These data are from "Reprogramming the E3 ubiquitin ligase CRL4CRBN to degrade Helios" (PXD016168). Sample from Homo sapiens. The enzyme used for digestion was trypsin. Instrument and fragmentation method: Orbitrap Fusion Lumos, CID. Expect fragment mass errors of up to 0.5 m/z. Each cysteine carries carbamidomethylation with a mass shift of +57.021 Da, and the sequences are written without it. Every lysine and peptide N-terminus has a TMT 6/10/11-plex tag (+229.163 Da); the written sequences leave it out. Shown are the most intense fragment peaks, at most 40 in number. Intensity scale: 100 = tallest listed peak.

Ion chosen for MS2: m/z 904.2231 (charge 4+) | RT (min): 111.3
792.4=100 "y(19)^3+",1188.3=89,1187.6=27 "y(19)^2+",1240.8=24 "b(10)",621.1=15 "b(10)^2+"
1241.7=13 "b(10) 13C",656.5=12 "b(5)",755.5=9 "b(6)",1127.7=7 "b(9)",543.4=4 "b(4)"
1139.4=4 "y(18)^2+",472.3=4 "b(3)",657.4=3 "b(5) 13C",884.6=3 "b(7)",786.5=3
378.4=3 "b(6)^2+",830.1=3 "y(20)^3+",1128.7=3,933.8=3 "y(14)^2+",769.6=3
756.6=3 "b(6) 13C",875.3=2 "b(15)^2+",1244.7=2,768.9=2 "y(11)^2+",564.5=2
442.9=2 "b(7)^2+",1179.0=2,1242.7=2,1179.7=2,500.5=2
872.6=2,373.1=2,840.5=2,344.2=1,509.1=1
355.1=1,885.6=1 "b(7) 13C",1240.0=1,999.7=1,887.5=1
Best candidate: GGQAIVEDQIPPSNLETVPVENNHGFHEK, probability 0.90
Theoretical neutral mass: 3612.8578 Da; Matched intensity: 67%; Cleavages seen: 10 of 28; Source protein: Isoform 2 of NADH dehydrogenase [ubiquinone] flavoprotein 3, mitochondrial (NDUFV3, P56181-2); Protein's organism: Homo sapiens; Order not shown by the fragments: G1-Q3, D8-Q9, P12-L15, E16-V18, P19-K29